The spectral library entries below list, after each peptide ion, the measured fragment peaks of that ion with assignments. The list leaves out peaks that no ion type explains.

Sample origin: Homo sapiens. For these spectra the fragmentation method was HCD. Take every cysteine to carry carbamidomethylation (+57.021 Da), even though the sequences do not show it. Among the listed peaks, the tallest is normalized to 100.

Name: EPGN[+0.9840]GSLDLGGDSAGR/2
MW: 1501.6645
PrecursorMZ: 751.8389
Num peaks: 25
175.119 15 y1
199.108 6 a2
201.123 6 int. SL
209.092 21 b2-H2O
229.118 8 int. LD
230.077 6 int. GN[+0.9840]G
232.140 7 y2
303.177 4 y3
317.111 4 int. GN[+0.9840]GS
381.138 5 b4-H2O
390.210 28 y4
438.161 25 b5-H2O
505.237 5 y5
525.194 7 b6-H2O
562.257 23 y6
619.278 100 y7
638.788 6 y14++
687.314 16 y15++
732.362 72 y8
743.336 5 prec-NH3++
847.390 77 y9
960.470 27 y10
1047.501 31 y11
1104.522 22 y12
1276.570 21 y14
Confidence in the match: very strong

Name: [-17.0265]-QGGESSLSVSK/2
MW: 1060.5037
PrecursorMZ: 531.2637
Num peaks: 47
115.051 2 int. GG
129.103 19 y1-H2O
130.087 9 y1-NH3
141.067 7 a2
147.114 21 y1
159.078 7 int. GE-CO
159.114 3 int. SV-CO
169.062 24 b2
173.130 4 int. SL-CO
187.073 100 int. GE
187.108 4 int. SV
198.089 16 a3
199.073 7 int. ES-H2O
201.124 5 int. SL
216.136 14 y2-H2O
217.083 5 int. ES
226.084 6 b3
234.147 89 y2
244.095 10 int. GGE
256.095 11 int. GES-H2O
270.147 8 int. SSL-H2O
274.105 15 int. GES
274.140 3 int. SVS
288.157 5 int. SSL
315.206 1 y3-H2O
327.133 12 a4
333.216 25 y3
337.116 7 b4-H2O
345.198 2 y7-H2O++
355.128 48 b4
375.190 3 int. SSLS
414.165 1 a5
420.250 68 y4
424.150 18 b5-H2O
438.233 11 y9-H2O++
442.160 18 b5
511.183 12 b6-H2O
522.256 4 prec-H2O++
529.192 3 b6
533.334 37 y5
602.357 3 y6-H2O
620.367 62 y6
624.267 6 b7-H2O
689.388 8 y7-H2O
707.399 89 y7
711.300 5 b8-H2O
875.449 1 y9-H2O
Confidence in the match: very strong

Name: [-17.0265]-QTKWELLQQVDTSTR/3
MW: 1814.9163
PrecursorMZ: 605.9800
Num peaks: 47
158.092 4 y1-NH3
159.091 5 immonium W
175.119 19 y1
185.092 4 a2
189.087 4 int. TS
195.076 5 b2-H2O
199.071 5 int. DT-H2O
213.086 5 b2
215.138 7 int. EL-CO
217.081 4 int. DT
225.123 6 int. EL-H2O
242.149 14 int. LQ
243.133 9 int. EL
257.124 12 int. QQ
259.140 6 y2-NH3
276.168 8 y2
316.129 4 int. WE
341.181 5 b3
363.199 17 y3
394.698 9 y7-H2O++
429.214 7 int. WEL
458.727 17 y8-H2O++
464.246 65 y4
499.270 5 a4
509.248 5 b4-H2O
527.261 9 b4
557.310 5 int. KWEL
561.262 7 y5-H2O
562.252 5 y5-NH3
579.273 100 y5
638.292 8 b5-H2O
656.302 24 b5
678.341 56 y6
741.393 14 a6
751.377 12 b6-H2O
769.387 58 b6
788.390 8 y7-H2O
789.374 15 y7-NH3
806.399 48 y7
854.477 8 a7
864.462 5 b7-H2O
882.474 19 b7
917.433 18 y8-NH3
934.458 13 y8
992.516 4 b8-H2O
1010.531 6 b8
1138.585 4 b9
Confidence in the match: very strong

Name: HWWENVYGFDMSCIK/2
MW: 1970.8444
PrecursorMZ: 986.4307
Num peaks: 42
147.113 8 y1
159.092 12 immonium W
248.069 3 int. SC
260.197 8 y2
296.150 71 a2
306.135 1 b2-H2O
320.123 4 int. GFD
324.145 100 b2
345.170 4 int. WW-CO
373.165 5 int. WW
379.109 3 int. MSC
420.228 13 y3
430.169 3 int. WEN
483.185 5 int. YGFD
492.214 13 b3-H2O
502.204 2 int. WWE
507.259 17 y4
510.224 16 b3
529.241 5 int. WENV
616.255 2 int. WWEN
638.299 26 y5
736.282 5 b5-NH3
753.317 19 b5
824.380 6 a6
835.354 4 b6-NH3
852.378 23 b6
900.396 8 y7
957.416 34 y8
977.423 10 prec-H2O++
977.927 14 prec-H2O++ isotope
1015.437 10 b7
1072.458 5 b8
1120.480 41 y9
1333.593 18 y11
1445.613 4 y12-NH3
1462.634 23 y12
1465.610 3 b11
1552.628 2 b12
1631.686 4 y13-NH3
1648.715 50 y13
1712.669 2 b13
1834.802 9 y14
Confidence in the match: very strong

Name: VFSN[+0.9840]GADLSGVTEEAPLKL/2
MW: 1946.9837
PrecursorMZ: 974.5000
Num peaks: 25
120.081 100 immonium F
219.149 99 a2
242.186 5 y2-H2O
244.093 16 int. N[+0.9840]GA
244.129 7 int. SGV
247.144 74 b2
260.196 61 y2
331.122 6 int. SN[+0.9840]GA
334.176 12 b3
339.238 50 int. PLK
359.119 17 int. N[+0.9840]GAD
470.333 82 y4
541.371 35 y5
559.245 15 b6-H2O
577.266 12 b6
670.412 15 y6
874.398 29 b9-H2O
900.508 44 y8
1056.594 39 y10
1143.626 73 y11
1256.709 33 y12
1371.736 35 y13
1499.789 7 y15
1614.817 12 y16
1701.845 23 y17
Confidence in the match: very strong